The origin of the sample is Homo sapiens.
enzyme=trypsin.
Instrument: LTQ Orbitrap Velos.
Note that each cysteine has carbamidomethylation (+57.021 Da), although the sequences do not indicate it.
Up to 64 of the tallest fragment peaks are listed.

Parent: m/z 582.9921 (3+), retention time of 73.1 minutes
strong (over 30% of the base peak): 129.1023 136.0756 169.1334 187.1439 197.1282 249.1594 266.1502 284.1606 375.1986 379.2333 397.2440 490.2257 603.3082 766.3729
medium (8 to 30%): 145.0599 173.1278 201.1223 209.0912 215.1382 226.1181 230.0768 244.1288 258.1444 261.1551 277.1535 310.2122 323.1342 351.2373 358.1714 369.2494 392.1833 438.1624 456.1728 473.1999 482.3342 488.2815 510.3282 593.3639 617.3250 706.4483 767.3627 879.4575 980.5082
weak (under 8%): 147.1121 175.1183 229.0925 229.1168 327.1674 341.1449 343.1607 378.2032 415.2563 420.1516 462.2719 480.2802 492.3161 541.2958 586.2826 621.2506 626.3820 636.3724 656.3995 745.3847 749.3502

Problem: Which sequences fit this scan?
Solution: SGLPVSLLTLYLDNNK (confidence 99%)

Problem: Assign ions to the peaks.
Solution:
129.1023: y1-H2O
136.0756: imm Y
145.0599: b2
147.1121: y1
244.1288: y2-NH3
258.1444: b3
261.1551: y2
266.1502: PVS-H2O internal
284.1606: PVS internal
310.2122: LPV internal
343.1607: LDN internal
358.1714: y3-NH3
375.1986: y3
378.2032: TLY internal
392.1833: YLD internal
397.2440: LPVS internal
415.2563: SLLT internal
473.1999: y4-NH3
490.2257: y4
510.3282: PVSLL internal
541.2958: b6
586.2826: y5-NH3
603.3082: y5
636.3724: b7-H2O
749.3502: y6-NH3
766.3729: y6
879.4575: y7
980.5082: y8

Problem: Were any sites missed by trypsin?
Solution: No.

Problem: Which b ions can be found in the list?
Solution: b2, b3 and b6.

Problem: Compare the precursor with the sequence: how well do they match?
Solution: The calculated m/z equals 582.9927; accordingly, the error equals -1.1 ppm.

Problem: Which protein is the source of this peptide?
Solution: Lumican (LUM, P51884), residues 201 to 216.